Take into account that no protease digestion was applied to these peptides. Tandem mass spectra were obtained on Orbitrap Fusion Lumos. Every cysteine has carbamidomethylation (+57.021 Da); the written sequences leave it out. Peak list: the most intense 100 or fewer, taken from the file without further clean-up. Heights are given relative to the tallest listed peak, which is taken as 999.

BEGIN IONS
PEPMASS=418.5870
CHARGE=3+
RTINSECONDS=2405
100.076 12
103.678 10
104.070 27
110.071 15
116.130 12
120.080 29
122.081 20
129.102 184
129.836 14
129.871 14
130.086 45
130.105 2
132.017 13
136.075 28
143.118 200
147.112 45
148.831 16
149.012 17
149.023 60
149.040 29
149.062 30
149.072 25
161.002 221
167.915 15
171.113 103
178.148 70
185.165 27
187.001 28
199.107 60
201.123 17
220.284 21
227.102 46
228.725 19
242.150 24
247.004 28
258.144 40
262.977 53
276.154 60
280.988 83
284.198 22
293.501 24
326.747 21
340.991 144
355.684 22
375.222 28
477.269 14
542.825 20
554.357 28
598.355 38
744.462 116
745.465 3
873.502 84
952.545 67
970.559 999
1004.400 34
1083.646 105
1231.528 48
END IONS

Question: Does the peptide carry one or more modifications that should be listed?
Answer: No modifications to list.

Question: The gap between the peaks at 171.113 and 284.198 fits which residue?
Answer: A gap of 113.085 fits leucine or isoleucine (L/I), residue mass 113.084.

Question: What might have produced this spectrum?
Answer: AVIPEKQLVEK, probability 0.99

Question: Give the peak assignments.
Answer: 970.559 [y8]; 143.118 [a2]; 129.102 [y1-H2O]; 744.462 [y6]; 1083.646 [y9]; 171.113 [b2]; 873.502 [y7]; 952.545 [y8-H2O]; 276.154 [y2]; 199.107 [int(PE-CO)]; 227.102 [int(PE)]; 130.086 [y1-NH3]; 147.112 [y1]; 258.144 [y2-H2O]; 598.355 [y5-H2O]; 375.222 [y3]; 242.150 [int(QL)]; 284.198 [b3]; 477.269 [y8-NH3^2]; 745.465 [y6 iso1]

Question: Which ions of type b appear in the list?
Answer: b2 and b3.

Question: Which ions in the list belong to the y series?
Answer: y1, y2, y3, y6, y7, y8 and y9.